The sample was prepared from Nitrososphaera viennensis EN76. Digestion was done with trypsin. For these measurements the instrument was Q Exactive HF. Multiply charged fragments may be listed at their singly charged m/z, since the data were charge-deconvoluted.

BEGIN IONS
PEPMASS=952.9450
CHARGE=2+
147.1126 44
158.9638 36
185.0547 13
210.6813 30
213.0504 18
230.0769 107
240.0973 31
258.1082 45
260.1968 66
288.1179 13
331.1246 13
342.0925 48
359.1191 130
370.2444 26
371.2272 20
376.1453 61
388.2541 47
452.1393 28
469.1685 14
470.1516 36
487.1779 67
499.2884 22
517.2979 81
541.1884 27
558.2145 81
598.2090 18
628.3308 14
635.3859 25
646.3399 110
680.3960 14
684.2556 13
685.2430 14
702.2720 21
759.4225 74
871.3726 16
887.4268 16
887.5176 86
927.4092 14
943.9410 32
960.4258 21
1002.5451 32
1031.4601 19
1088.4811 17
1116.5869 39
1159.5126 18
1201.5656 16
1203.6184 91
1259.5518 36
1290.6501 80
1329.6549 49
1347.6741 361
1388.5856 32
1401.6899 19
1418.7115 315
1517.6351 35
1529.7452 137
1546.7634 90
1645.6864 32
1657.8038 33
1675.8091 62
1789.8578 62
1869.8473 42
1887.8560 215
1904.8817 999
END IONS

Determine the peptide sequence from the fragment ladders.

The 2+ precursor ion, m/z 952.9450, has neutral mass 1903.875 Da.

y series, C-terminal residue first, counted from water plus a proton (19.018):
y1 147.1126: +128.0948 = K
y2 260.1968: +113.0842 = L/I
y3 388.2541: +128.0573 = Q
y4 517.2979: +129.0438 = E
y5 646.3399: +129.0420 = E
y6 759.4225: +113.0826 = L/I
y7 887.5176: +128.0951 = K
y8 1002.5451: +115.0275 = D
y9 1116.5869: +114.0418 = N
y10 1203.6184: +87.0315 = S
y11 1290.6501: +87.0317 = S
y12 1347.6741: +57.0240 = G
y13 1418.7115: +71.0374 = A
y14 1546.7634: +128.0519 = Q
y15 1675.8091: +129.0457 = E
y16 1789.8578: +114.0487 = N
Step from the last y ion to MH+: 115.02 = D

Here is the b series, read from the N-terminus and starting from a proton (1.007):
b2 230.0769: +229.0696 = a gap, perhaps D + N
b3 359.1191: +129.0422 = E
b4 487.1779: +128.0588 = Q
b5 558.2145: +71.0366 = A
b7 702.2720: +144.0575 = a gap, perhaps G + S
b? 1259.5518: +557.2798 = residues not identified by this step
b? 1388.5856: +129.0338 = E
b? 1517.6351: +129.0495 = E
b? 1645.6864: +128.0513 = Q
Beyond the last b ion, up to the whole peptide (MH+, less water): 241.19 = a gap, perhaps K + L/I

The matching sequence is DNEQAGSSNDKIEEQLK, which has a calculated mass of 1903.876 Da. Note that the steps do not separate L from I.

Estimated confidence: secure
Peak annotations:
  1904.8817 p
  1347.6741 y12
  1418.7115 y13
  1529.7452 y14-NH3
  359.1191 b3
  646.3399 y5
  230.0769 b2
  1203.6184 y10
  1546.7634 y14
  887.5176 y7
  558.2145 b5
  517.2979 y4
  1290.6501 y11
  759.4225 y6
  487.1779 b4
  260.1968 y2
  1675.8091 y15
  1789.8578 y16
  1329.6549 y12-H2O
  342.0925 b3-NH3
  388.2541 y3
  258.1082 internal EQ
  147.1126 y1
  1116.5869 y9
  470.1516 b4-NH3
  1259.5518 b12
  1517.6351 b14
  1657.8038 y15-H2O
  1388.5856 b13
  1002.5451 y8
  943.9410 p-H2O²⁺
  1645.6864 b15
  240.0973 internal EQ-H2O
  541.1884 b5-NH3
  370.2444 y3-H2O
  499.2884 y4-H2O
  702.2720 b7
  371.2272 y3-NH3
  1401.6899 y13-NH3
  213.0504 b2-NH3
  598.2090 b6-NH3
  871.3726 b16-NH3²⁺
  469.1685 b4-H2O
  628.3308 y5-H2O
  685.2430 b7-NH3
  331.1246 a3
  684.2556 b7-H2O